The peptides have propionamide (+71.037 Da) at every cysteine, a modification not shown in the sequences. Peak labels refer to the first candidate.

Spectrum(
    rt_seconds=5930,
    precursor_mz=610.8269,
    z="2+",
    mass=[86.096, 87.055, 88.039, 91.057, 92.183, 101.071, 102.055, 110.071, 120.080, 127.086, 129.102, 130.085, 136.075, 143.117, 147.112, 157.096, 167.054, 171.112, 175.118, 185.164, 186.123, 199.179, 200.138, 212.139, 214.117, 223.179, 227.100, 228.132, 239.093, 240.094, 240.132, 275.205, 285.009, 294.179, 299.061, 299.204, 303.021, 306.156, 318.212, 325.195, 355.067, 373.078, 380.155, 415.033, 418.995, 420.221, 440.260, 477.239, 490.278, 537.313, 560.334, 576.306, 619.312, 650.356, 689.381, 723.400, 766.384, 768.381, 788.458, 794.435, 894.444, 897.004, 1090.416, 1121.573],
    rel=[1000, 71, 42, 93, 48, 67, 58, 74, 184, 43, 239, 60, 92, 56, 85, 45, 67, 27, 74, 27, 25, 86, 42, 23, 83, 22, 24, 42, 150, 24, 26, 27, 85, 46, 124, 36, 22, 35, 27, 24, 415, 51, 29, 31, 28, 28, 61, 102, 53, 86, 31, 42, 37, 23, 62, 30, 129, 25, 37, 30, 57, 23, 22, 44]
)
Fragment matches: 86.096 -> imm. L/I, 101.071 -> imm. Q, 102.055 -> imm. E, 120.080 -> imm. F, 129.102 -> a2, 143.117 -> int(GL-CO), 157.096 -> b2, 171.112 -> int(GL), 175.118 -> y1, 186.123 -> a3, 214.117 -> b3, 228.132 -> int(GGL), 306.156 -> y2, 490.278 -> y4, 766.384 -> y6, 894.444 -> y7, 1121.573 -> y10
Candidate peptides:
- VGGLQFEALMR (0.99)
PTMs: none | Share of listed intensity explained: 45% | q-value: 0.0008 | Observed mass: 1219.639 Da | Order not fixed by the main ion series: F6-E7, A8-L9

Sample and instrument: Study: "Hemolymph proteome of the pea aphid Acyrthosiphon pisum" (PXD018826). The sample under study is from Acyrthosiphon pisum. Sample conditions: strain: LL01; material: hemolymph; extract: hemolymph supernatant, 2D gel spot, trypsin digest; fraction: 2D gel spot 7. The peptides come from proteins digested with trypsin. For these measurements the instrument was Q Exactive.